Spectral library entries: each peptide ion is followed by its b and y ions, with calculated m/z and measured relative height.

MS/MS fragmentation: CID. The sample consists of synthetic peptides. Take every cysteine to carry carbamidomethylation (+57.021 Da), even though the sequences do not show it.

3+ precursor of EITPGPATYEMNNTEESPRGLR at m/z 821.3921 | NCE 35
(702.338 3) (y12(2+))
(767.393 5) (b8)
(848.391 11) (y14(2+))
(898.915 11) (y15(2+))
(982.960 16) (y17(2+))
(1011.471 11) (y18(2+))
(1059.997 100) (y19(2+))
(1110.521 24) (y20(2+))

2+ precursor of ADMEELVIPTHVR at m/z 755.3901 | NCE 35
(411.246 2) (y3)
(447.154 3) (b4)
(512.294 3) (y4)
(532.317 1) (y9(2+))
(576.197 5) (b5)
(596.838 3) (y10(2+))
(609.347 100) (y5)
(618.800 2) (b11(2+))
(662.358 14) (y11(2+))
(668.334 2) (b12(2+))
(689.281 19) (b6)
(719.872 2) (y12(2+))
(722.431 54) (y6)
(788.349 31) (b7)
(821.499 28) (y7)
(901.434 22) (b8)
(934.583 11) (y8)
(1063.626 7) (y9)
(1236.593 2) (b11)
(1335.661 3) (b12)

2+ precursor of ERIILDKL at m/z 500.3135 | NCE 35
(244.658 10) (y4(2+))
(260.197 23) (y2)
(286.151 8) (b2)
(375.224 5) (y3)
(399.235 8) (b3)
(434.766 100) (b7(2+))
(435.792 18) (y7(2+))
(488.308 5) (y4)
(512.319 18) (b4)
(625.403 36) (b5)
(740.430 62) (b6)
(868.525 15) (b7)

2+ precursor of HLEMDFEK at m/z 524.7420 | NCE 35
(251.150 44) (b2)
(256.120 2) (b4(2+))
(276.155 4) (y2)
(380.193 6) (b3)
(387.168 2) (b6(2+))
(423.224 52) (y3)
(451.689 2) (b7(2+))
(456.213 1) (y7(2+))
(511.233 5) (b4)
(538.251 3) (y4)
(626.260 53) (b5)
(669.291 16) (y5)
(773.329 14) (b6)
(798.334 100) (y6)
(902.371 33) (b7)
(911.418 44) (y7)

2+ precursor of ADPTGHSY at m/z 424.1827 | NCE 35
(182.081 2) (y1)
(187.071 7) (b2)
(331.151 100) (y6(2+))
(388.664 2) (y7(2+))
(406.172 4) (y3)
(463.194 1) (y4)
(661.294 19) (y6)

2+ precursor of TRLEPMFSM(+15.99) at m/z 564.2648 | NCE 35
(166.053 5) (y1)
(253.085 33) (y2)
(258.156 3) (b2)
(371.240 3) (b3)
(400.154 21) (y3)
(438.226 2) (b7(2+))
(481.742 4) (b8(2+))
(500.283 100) (b4)
(531.194 5) (y4)
(597.336 2) (b5)
(628.247 92) (y5)
(728.376 29) (b6)
(757.290 2) (y6)
(870.374 5) (y7)
(875.444 62) (b7)
(962.476 20) (b8)

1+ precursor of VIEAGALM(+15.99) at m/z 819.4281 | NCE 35
(279.137 8) (y2)
(350.174 4) (y3)
(407.196 12) (y4)
(413.239 3) (b4)
(470.261 3) (b5)
(478.233 36) (y5)
(541.298 61) (b6)
(607.276 29) (y6)
(654.382 100) (b7)
(720.360 1) (y7)

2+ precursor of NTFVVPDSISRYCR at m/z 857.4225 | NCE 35
(335.150 7) (y2)
(363.166 31) (b3)
(462.235 35) (b4)
(471.235 100) (y7(2+))
(498.213 11) (y3)
(561.303 15) (b5)
(577.275 28) (y9(2+))
(626.809 13) (y10(2+))
(654.314 2) (y4)
(658.356 1) (b6)
(676.343 8) (y11(2+))
(741.346 6) (y5)
(749.877 18) (y12(2+))
(770.367 1) (b13(2+))
(773.383 4) (b7)
(800.401 8) (y13(2+))
(941.462 92) (y7)
(1056.489 3) (y8)
(1153.542 31) (y9)
(1216.632 5) (b11)
(1252.610 6) (y10)
(1351.679 2) (y11)
(1379.695 2) (b12)
(1539.726 10) (b13)

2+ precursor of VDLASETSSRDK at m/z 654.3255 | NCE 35
(215.103 1) (b2)
(262.140 2) (y2)
(328.187 8) (b3)
(399.224 3) (b4)
(418.241 1) (y3)
(455.217 7) (y8(2+))
(486.256 2) (b5)
(490.736 11) (y9(2+))
(505.273 5) (y4)
(547.278 100) (y10(2+))
(592.305 12) (y5)
(604.791 16) (y11(2+))
(615.298 3) (b6)
(693.353 23) (y6)
(822.395 15) (y7)
(909.427 40) (y8)
(980.464 15) (y9)
(1046.511 5) (b10)
(1093.548 3) (y10)
(1161.538 9) (b11)

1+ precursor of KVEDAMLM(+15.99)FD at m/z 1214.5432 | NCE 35
(357.213 1) (b3)
(428.149 5) (y3)
(472.240 12) (b4)
(541.233 5) (y4)
(543.277 8) (b5)
(672.273 3) (y5)
(674.318 24) (b6)
(743.310 12) (y6)
(787.402 76) (b7)
(858.337 4) (y7)
(934.437 52) (b8)
(987.380 5) (y8)
(1081.506 100) (b9)
(1086.448 3) (y9)

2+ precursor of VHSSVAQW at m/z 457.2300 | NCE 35
(205.097 46) (y1)
(206.103 4) (b4(2+))
(237.135 3) (b2)
(333.156 11) (y2)
(355.185 6) (b7(2+))
(404.193 8) (y3)
(407.696 1) (y7(2+))
(411.199 1) (b4)
(510.267 11) (b5)
(581.304 20) (b6)
(677.325 3) (y6)
(709.363 100) (b7)

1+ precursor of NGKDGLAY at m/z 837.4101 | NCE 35
(300.167 2) (b3)
(415.194 12) (b4)
(472.215 4) (b5)
(585.299 65) (b6)
(656.336 100) (b7)
(666.346 22) (y6)
(723.367 8) (y7)